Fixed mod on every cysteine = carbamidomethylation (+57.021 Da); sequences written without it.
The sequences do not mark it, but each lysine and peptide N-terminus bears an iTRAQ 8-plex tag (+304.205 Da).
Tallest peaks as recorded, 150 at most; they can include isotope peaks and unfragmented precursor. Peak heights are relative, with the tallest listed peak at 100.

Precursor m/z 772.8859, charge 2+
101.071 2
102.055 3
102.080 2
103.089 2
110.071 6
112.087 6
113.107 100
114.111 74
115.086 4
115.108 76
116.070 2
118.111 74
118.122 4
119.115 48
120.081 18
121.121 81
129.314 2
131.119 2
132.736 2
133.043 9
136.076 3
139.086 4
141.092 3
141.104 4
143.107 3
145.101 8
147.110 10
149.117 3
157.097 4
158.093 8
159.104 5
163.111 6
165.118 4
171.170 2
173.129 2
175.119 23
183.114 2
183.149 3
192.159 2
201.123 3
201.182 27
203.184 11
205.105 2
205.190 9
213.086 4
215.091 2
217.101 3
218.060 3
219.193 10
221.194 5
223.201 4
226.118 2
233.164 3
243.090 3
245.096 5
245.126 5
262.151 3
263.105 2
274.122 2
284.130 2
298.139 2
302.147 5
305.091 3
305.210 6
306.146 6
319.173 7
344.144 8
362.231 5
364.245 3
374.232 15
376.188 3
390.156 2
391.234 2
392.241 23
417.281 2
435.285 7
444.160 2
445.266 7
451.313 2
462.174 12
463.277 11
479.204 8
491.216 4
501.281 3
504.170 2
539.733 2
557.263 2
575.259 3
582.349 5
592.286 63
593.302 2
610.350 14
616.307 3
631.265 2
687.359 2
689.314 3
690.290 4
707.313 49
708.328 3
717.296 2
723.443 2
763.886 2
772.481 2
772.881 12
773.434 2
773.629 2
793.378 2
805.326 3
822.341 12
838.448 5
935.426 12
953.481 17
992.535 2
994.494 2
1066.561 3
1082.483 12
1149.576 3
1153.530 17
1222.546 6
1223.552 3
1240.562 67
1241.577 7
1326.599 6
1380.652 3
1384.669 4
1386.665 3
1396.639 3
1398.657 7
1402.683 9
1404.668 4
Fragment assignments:
  175.119 y1 +R
  262.151 y2 +S
  319.173 y3 +G
  479.204 y4 +C
  592.286 y5 +L
  707.313 y6 +D
  822.341 y7 +D
  935.426 y8 +I
  1082.483 y9 +F
  1153.530 y10 +A
  392.241 b1 +S
  463.277 b2 +A
  610.350 b3 +F
  953.481 b6 +IDD
  1066.561 b7 +L
  158.093 y1-NH3
  245.126 y2-NH3
  302.147 y3-NH3
  462.174 y4-NH3
  575.259 y5-NH3
  690.290 y6-NH3
  445.266 b2-H2O
  364.245 a1
  435.285 a2
  582.349 a3
  763.886 precursor-H2O^2
  772.881 precursor^2
  218.060 internal CG
  274.122 internal LC
  305.091 internal CGS
  344.144 internal IDD
  376.188 internal FID
  491.216 internal FIDD
  112.087 imm. R-NH3
  133.043 imm. C(cam)
  305.210 cleaved tag
  113.107 tag reporter
  114.111 tag reporter
  115.108 tag reporter
  118.111 tag reporter
  118.122 tag reporter
  119.115 tag reporter
  121.121 tag reporter
Proposed peptides:
1. SAFIDDLCGSR 99%
Mods: only the fixed ones
Formula: C58[13C]7H105N18[15N]O22S
Mass error: -2.3 ppm
Matched intensity: 67%
Bonds covered: 10 of 10
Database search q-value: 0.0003
Measured neutral mass: 1543.757 Da

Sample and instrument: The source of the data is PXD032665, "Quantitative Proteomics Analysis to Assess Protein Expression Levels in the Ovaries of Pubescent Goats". The sample analysed here came from Capra hircus. Sample details: strain: Anhui white goat; material: ovary; itraq mix: prepubertal and pubertal ovaries. The digesting enzyme was trypsin. The measurements were made on Q Exactive HF.